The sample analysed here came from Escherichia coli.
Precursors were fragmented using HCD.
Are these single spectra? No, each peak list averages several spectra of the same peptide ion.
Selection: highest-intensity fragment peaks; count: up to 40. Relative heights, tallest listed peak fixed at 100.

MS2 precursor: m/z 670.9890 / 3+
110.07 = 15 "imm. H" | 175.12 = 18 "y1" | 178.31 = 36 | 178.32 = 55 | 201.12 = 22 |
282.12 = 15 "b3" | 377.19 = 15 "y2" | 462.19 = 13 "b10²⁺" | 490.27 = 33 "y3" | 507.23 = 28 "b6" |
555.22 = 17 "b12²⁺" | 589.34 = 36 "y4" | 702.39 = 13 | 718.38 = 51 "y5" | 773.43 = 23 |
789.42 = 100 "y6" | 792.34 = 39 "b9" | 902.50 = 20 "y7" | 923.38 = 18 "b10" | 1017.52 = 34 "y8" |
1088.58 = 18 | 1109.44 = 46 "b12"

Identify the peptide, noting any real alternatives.
SGHPGAPMGMADIAEVLW(ox)R
Certainty: almost certain

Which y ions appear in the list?
y1, y2, y3, y4, y5, y6, y7 and y8.

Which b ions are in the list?
b3, b6, b9, b10 and b12.